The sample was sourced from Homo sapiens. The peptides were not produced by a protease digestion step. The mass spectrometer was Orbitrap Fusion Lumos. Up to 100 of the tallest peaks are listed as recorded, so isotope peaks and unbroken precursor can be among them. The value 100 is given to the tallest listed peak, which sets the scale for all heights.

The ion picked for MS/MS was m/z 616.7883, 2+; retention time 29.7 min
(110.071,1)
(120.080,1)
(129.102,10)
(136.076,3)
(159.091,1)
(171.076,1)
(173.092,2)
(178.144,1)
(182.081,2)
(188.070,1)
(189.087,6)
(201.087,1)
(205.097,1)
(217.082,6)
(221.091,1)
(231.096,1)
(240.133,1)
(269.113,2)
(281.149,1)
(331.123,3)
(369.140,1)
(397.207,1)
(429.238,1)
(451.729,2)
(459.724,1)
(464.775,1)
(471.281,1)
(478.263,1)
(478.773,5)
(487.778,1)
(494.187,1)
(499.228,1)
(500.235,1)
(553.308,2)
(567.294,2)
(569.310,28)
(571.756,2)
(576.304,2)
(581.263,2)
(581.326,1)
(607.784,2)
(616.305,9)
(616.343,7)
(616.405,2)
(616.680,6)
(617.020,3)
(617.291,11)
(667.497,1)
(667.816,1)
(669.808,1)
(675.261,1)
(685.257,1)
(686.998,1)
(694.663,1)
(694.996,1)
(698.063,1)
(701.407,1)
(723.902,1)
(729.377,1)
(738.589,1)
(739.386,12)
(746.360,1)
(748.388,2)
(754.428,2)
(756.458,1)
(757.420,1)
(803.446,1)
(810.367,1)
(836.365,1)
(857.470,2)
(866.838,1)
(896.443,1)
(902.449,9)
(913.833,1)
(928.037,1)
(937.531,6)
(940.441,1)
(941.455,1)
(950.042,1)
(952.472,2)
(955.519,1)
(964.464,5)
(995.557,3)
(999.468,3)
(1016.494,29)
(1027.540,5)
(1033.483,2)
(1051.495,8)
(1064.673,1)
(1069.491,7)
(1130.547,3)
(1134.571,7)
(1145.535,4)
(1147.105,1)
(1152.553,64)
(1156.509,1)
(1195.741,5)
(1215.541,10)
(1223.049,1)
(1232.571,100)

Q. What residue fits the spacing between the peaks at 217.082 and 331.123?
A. For a gap of 114.041, the match is asparagine (N), with residue mass 114.043.

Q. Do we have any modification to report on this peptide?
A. No modification to report.

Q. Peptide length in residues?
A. The peptide has 9 residues.

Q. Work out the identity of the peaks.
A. 182.081 (y1); 269.113 (y2); 397.207 (y3); 553.308 (y4); 739.386 (y5); 902.449 (y6); 451.729 (y6^2); 1016.494 (y7); 1145.535 (y8); 217.082 (b2); 331.123 (b3); 494.187 (b4); 836.365 (b6); 964.464 (b7); 1051.495 (b8); 999.468 (y7-NH3); 1033.483 (b8-H2O); 189.087 (a2); 607.784 (precursor-H2O^2); 1232.571 (precursor); 471.281 (int(WRK)); 136.076 (immonium Y); 159.091 (immonium W)

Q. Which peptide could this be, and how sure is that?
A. {"SENYWRKSY": 0.99}

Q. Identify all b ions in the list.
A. b2, b3, b4, b6, b7 and b8.

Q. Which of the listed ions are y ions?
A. y1, y2, y3, y4, y5, y6, y7 and y8.

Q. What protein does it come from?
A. RNA demethylase ALKBH5 (ALKBH5, Q6P6C2), residues 364 to 372.

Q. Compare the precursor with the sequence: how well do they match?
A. The calculated m/z comes out at 616.7884, for an error of -0.1 ppm.